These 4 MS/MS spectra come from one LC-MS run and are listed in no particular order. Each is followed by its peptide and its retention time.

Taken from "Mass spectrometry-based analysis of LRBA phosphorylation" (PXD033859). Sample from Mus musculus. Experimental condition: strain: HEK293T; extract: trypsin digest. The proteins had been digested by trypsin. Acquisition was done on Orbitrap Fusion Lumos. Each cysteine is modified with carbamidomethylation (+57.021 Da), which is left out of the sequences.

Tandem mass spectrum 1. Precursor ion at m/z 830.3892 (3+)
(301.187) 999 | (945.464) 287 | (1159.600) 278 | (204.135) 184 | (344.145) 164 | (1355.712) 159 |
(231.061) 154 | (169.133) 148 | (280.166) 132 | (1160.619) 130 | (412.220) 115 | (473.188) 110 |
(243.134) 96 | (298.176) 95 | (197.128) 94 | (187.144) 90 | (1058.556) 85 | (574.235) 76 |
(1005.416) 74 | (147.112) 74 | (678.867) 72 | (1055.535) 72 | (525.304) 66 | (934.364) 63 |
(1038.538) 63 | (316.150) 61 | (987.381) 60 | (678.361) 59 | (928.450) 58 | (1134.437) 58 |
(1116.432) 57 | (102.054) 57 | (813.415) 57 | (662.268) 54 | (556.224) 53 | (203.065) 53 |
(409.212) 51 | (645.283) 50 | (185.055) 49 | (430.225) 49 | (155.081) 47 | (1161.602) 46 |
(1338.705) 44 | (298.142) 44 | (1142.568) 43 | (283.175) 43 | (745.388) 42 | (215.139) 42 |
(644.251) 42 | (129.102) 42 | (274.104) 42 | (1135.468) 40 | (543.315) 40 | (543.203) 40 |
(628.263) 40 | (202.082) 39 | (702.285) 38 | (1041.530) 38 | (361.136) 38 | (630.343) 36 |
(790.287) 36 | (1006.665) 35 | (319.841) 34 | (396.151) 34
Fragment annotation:
y1	147.11
y2	204.14
y3	301.19
y4	430.23
y5	543.32
y6	630.34
y9	945.46
y10	1058.56
y11	1159.60
y13	1355.71
y13++	678.36
b2	231.06
b3	344.15
b4	473.19
b5	574.24
b9	934.36
b10	1005.42
b11	1134.44
y1-H2O	129.10
y3-H2O	283.18
y4-H2O	412.22
y5-H2O	525.30
y8-H2O	813.42
y9-NH3	928.45
y10-NH3	1041.53
y11-NH3	1142.57
y13-NH3	1338.71
b5-H2O	556.22
b10-H2O	987.38
b11-H2O	1116.43
a2	203.07
a3	316.15
int PG	155.08
int PV-CO	169.13
int TI-CO	187.14
int PV	197.13
int NS	202.08
int TI	215.14
int LE	243.13
int SDA	274.10
int PVT-H2O	280.17
int AEP	298.14
int PVT	298.18
int SSDA	361.14
immonium E	102.05
y13++ 13C	678.87
Peptide: DDLETSSDAAEPVTINSNSLEPGK
Certainty: 99%
Elution time: 20.9 minutes

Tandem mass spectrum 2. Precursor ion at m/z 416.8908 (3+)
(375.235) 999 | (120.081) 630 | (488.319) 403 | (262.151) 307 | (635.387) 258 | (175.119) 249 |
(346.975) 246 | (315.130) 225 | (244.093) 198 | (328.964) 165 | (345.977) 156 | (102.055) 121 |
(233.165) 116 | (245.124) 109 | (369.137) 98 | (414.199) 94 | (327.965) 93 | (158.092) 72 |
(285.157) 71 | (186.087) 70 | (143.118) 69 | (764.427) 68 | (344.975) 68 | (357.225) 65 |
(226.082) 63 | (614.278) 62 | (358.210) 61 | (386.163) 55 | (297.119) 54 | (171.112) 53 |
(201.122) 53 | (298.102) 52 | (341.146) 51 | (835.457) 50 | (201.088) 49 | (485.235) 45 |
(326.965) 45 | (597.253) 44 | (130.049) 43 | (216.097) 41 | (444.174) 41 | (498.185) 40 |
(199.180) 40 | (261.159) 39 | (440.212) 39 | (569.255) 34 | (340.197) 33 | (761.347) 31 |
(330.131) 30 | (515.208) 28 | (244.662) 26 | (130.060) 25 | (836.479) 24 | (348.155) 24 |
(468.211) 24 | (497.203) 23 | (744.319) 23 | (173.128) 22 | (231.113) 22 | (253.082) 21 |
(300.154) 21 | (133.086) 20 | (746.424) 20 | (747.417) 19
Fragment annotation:
y1	175.12
y2	262.15
y3	375.24
y4	488.32
y4++	244.66
y5	635.39
y6	764.43
b2	171.11
b3	285.16
b4	414.20
b5	485.24
b6	614.28
b7	761.35
y1-NH3	158.09
y2-NH3	245.12
y3-H2O	357.23
y3-NH3	358.21
y6-H2O	746.42
b5-NH3	468.21
b6-NH3	597.25
b7-NH3	744.32
a2	143.12
int LS-CO	173.13
int AN	186.09
int EA	201.09
int LS	201.12
int NE-CO	216.10
int NE-H2O	226.08
int FI-CO	233.17
int NE	244.09
int FI	261.16
int ANE-H2O	297.12
int ANE	315.13
int EAE	330.13
int AEF	348.16
int NEAE	444.17
immonium E	102.06
immonium F	120.08
Peptide: VANEAEFILSR
Certainty: 99%
Elution time: 21.6 minutes

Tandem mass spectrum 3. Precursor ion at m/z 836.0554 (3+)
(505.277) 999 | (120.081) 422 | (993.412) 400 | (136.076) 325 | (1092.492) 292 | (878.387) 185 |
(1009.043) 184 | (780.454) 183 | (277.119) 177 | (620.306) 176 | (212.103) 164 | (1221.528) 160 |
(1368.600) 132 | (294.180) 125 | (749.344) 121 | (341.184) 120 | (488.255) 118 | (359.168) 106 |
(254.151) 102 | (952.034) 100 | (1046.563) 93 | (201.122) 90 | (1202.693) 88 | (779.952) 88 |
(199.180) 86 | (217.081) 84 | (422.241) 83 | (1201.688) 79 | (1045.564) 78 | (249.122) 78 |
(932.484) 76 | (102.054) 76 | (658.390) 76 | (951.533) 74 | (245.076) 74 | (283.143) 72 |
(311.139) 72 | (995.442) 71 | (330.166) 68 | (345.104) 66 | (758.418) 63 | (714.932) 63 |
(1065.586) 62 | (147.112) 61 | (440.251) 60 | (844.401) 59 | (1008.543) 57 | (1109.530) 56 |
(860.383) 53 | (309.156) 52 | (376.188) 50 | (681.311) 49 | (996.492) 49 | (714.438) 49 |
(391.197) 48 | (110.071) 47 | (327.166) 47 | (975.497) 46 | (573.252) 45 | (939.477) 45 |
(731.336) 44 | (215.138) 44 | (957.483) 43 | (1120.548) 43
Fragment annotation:
y1	147.11
y2	294.18
y4	505.28
y5	620.31
y6	749.34
y7	878.39
y8	993.41
y9	1092.49
y10	1221.53
y11	1368.60
b10	975.50
y3-NH3	391.20
y4-NH3	488.26
y6-H2O	731.34
y7-H2O	860.38
b3-H2O	254.15
b4-H2O	341.18
b5-H2O	440.25
b9-H2O	844.40
b10-H2O	957.48
b11-H2O	1120.55
int LS	201.12
int PN	212.10
int TL	215.14
int SE	217.08
int DE	245.08
int FE-CO	249.12
int FE	277.12
int YF-CO	283.14
int YF	311.14
int SEL	330.17
int PNF	359.17
int FEV	376.19
immonium E	102.05
immonium F	120.08
immonium Y	136.08
Peptide: GTLSVTSSELYFEVDEEDPNFK
Certainty: 99%
Elution time: 23.0 minutes

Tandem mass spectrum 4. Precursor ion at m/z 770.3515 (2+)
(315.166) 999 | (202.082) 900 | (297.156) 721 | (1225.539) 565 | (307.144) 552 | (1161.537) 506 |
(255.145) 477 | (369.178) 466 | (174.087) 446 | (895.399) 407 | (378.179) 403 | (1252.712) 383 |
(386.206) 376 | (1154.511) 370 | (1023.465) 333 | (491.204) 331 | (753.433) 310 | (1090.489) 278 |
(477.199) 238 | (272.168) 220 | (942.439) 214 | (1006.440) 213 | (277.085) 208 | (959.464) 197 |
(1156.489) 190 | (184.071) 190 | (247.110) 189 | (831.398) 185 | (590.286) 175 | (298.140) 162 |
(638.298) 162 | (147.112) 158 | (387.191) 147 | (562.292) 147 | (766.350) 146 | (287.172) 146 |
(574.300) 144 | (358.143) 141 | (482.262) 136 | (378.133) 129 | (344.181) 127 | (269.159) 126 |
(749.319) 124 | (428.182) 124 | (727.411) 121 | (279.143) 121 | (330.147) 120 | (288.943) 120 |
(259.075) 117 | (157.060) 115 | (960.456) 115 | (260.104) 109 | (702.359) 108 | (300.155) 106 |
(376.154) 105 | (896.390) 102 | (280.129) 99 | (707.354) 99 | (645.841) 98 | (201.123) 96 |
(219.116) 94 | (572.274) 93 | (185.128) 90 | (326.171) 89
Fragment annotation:
y1	147.11
y2	307.14
y3	378.18
y5	638.30
y6	766.35
y7	895.40
y8	1023.47
y9	1154.51
y10	1225.54
b2	202.08
b3	315.17
b4	386.21
y5-CH4SO	574.30
y6-CH4SO	702.36
y6-NH3	749.32
y7-CH4SO	831.40
y8-CH4SO	959.46
y8-NH3	1006.44
y10-CH4SO	1161.54
b2-H2O	184.07
b3-H2O	297.16
b3-NH3	298.14
b4-NH3	369.18
a2	174.09
a3	287.17
int IA	185.13
int SI	201.12
int MQ	260.10
Peptide: NSIAMQEQM[Oxidation]LACK
Certainty: 99%
Elution time: 17.8 minutes